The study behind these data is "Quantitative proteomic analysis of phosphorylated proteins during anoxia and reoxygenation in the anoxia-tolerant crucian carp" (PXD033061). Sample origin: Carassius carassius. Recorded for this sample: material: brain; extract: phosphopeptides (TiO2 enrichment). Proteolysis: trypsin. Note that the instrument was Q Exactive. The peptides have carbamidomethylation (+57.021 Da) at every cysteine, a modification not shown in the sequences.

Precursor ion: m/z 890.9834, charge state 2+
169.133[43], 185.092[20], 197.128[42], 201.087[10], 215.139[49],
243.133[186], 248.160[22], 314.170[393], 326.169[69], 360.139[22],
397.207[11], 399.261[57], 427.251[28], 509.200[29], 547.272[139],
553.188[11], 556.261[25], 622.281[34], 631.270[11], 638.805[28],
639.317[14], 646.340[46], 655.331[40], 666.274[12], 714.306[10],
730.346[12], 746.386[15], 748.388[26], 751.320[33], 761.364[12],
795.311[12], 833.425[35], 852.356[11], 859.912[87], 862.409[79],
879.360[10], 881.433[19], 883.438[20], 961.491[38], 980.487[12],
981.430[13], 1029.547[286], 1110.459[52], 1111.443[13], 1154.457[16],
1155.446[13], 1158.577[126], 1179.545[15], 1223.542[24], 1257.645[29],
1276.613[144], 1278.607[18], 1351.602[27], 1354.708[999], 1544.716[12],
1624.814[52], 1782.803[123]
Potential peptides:
#1 IEALPVEPVTEEVVEK	0.90
Modifications: none; Calculated mass: 1779.9506 Da; Precursor error: +0.9 ppm; Explained intensity: 65%; Backbone bonds with an ion: 7 of 15; Source protein: Uncharacterized protein LOC113106193 isoform X1 (LOC113106193, A0A6P6PRD9); Neutral mass: 1779.952 Da; Order taken from the database: I1-E2, P8-V9, T10-K16
Fragment matches: internal-PV-CO at 169.133, internal-PV at 197.128, internal-EA at 201.087, a_2+ at 215.139, b_2+ at 243.133, b_3+ at 314.170, internal-PVE at 326.169, internal-TEE at 360.139, a_4+ at 399.261, b_4+ at 427.251, internal-PVTEE at 556.261, internal-PVTEEV at 655.331, y_7+ at 833.425, y_9+ at 1029.547, y_10+ at 1158.577, y_11+ at 1257.645, y_12+ at 1354.708